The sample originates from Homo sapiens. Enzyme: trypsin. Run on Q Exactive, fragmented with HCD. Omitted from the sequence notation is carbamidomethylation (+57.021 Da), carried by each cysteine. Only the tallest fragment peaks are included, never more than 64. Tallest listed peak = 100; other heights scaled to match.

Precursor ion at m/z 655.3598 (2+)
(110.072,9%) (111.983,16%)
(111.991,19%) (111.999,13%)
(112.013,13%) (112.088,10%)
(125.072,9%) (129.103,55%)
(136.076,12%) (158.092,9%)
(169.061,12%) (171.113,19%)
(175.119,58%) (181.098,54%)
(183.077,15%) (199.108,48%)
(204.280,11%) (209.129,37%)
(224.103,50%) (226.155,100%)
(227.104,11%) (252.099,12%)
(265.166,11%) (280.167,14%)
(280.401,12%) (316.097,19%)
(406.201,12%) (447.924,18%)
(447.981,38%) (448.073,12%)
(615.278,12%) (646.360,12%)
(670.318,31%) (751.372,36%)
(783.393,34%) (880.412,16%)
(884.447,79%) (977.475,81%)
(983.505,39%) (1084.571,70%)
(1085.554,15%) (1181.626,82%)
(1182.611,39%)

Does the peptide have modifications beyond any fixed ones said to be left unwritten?
No modifications to list.

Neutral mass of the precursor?
Neutral mass = 2 × (m/z − 1.00728) = 1308.705 Da.

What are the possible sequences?
KPTVTLTYGSSR (99%)

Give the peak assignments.
175.119: y1; 406.201: y4; 670.318: y6; 783.393: y7; 884.447: y8; 983.505: y9; 1084.571: y10; 1181.626: y11; 226.155: b2; 158.092: y1-NH3; 209.129: b2-NH3; 646.360: prec-H2O^2+; 171.113: int. PT-CO; 181.098: int. PT-H2O; 199.108: int. PT; 112.088: Imm-R-NH3; 136.076: Imm-Y